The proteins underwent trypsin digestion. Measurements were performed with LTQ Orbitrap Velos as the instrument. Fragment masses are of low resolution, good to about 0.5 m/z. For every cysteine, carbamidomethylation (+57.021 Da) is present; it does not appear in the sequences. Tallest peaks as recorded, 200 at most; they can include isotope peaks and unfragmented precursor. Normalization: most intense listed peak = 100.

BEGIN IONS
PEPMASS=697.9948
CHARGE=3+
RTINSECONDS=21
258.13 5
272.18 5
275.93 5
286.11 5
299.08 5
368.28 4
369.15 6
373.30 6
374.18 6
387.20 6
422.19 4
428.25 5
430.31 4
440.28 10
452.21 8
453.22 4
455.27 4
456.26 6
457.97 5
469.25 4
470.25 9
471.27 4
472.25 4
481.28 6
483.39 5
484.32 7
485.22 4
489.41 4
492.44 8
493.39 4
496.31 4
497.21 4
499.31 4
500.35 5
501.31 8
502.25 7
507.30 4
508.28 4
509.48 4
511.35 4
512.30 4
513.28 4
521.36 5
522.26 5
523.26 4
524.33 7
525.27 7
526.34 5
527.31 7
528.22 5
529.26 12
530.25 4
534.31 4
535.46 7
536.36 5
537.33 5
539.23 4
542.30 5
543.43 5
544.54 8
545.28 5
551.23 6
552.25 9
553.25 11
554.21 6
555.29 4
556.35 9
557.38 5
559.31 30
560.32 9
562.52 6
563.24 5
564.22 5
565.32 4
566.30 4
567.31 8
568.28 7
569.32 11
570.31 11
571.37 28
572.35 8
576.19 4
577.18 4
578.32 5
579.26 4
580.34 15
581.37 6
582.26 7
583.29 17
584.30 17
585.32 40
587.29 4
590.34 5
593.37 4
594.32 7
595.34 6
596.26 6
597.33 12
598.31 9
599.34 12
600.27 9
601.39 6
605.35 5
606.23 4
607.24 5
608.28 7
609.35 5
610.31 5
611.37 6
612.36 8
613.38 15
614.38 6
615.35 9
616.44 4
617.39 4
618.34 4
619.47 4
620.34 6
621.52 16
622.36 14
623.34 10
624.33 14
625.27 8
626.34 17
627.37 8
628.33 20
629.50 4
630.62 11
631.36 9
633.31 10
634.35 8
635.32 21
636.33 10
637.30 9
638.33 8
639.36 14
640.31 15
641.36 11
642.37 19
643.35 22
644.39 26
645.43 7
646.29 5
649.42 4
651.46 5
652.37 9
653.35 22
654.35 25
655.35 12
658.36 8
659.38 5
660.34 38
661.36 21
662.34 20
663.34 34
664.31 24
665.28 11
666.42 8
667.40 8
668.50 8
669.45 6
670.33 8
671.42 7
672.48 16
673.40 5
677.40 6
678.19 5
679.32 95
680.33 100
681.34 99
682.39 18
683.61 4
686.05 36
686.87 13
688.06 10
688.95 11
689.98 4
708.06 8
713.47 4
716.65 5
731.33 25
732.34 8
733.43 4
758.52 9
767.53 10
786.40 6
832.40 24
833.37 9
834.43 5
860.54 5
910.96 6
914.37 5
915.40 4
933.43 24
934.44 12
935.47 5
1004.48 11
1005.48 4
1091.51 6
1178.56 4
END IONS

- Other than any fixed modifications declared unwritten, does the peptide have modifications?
  Negative.

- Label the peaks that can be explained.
  272.18 = y2+; 286.11 = b2+; 373.30 = y3+; 529.26 = b4+; 530.25 = b4+ iso1; 559.31 = y5+; 560.32 = y5+ iso1; 571.37 = b10-H2O++; 580.34 = b10++; 658.36 = b5+; 660.34 = y6+; 672.48 = b12-H2O++; 731.33 = y7+; 732.34 = y7+ iso1; 767.53 = b14++; 786.40 = b6+; 832.40 = y8+; 833.37 = y8+ iso1; 914.37 = b7+; 933.43 = y9+; 934.44 = y9+ iso1; 1004.48 = y10+; 1005.48 = y10+ iso1; 1091.51 = y11+; 1178.56 = y12+

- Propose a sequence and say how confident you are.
  #1 REKDEQQSSATTATGETPR (prob. 0.99)